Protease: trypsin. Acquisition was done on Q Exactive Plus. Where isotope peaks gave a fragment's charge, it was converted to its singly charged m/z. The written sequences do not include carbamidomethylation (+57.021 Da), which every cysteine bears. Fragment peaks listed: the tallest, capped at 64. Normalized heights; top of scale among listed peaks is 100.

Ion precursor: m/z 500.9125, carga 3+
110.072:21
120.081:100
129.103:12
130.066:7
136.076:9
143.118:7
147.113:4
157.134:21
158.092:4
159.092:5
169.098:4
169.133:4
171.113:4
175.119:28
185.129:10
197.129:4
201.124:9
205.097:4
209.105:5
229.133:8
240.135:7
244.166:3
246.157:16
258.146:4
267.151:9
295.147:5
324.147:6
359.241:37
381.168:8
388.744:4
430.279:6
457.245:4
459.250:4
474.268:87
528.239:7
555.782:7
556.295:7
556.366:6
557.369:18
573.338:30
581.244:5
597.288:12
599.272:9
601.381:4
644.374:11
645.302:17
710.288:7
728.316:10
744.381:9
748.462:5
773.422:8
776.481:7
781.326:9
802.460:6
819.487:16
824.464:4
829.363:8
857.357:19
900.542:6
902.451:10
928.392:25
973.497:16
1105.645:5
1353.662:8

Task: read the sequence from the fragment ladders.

The 3+ precursor at m/z 500.9125 corresponds to a neutral mass of 1499.716 Da.

y series, read from the C-terminus, starting from water plus a proton (19.018):
y1 175.119: +156.101 = R
y2 246.157: +71.038 = A
y3 359.241: +113.084 = L/I
y4 474.268: +115.027 = D
y5 573.338: +99.070 = V
y6 644.374: +71.036 = A
y7 773.422: +129.048 = E
y8 902.451: +129.029 = E
y9 973.497: +71.046 = A
y? 1353.662: +380.165 = an open gap
Going from the last y ion to the whole peptide (MH+): 147.06 = F

b ladder, read from the N-terminal end, beginning with a proton (1.007):
b2 205.097: +204.090 = perhaps F + G (order unknown)
b4 528.239: +323.142 = perhaps H + W (order unknown)
b5 599.272: +71.033 = A
b6 728.316: +129.044 = E
b7 857.357: +129.041 = E
b8 928.392: +71.035 = A

Joining the ladders at b 205.097 and y 1353.662: 57.03 = G

Result: FG[gap 323.142]AEEAVDLAR, incomplete where a mass is shown. L is written for L/I.

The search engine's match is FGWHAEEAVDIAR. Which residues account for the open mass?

323.142 = WH (calculated 323.138)
Whole peptide: calculated 1499.716 Da, measured 1499.716.

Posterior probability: 0.99
Fragment ions: 175.119 y1; 246.157 y2; 359.241 y3; 474.268 y4; 573.338 y5; 644.374 y6; 773.422 y7; 902.451 y8; 973.497 y9; 555.782 y10^2; 1353.662 y12; 205.097 b2; 528.239 b4; 599.272 b5; 728.316 b6; 857.357 b7; 928.392 b8; 158.092 y1-NH3; 229.133 y2-NH3; 457.245 y4-NH3; 829.363 a7; 143.118 AV-CO internal; 157.134 IA-CO internal; 171.113 AV internal; 185.129 IA internal; 209.105 HA internal; 324.147 WH internal; 381.168 GWH internal; 110.072 imm(H); 120.081 imm(F); 159.092 imm(W)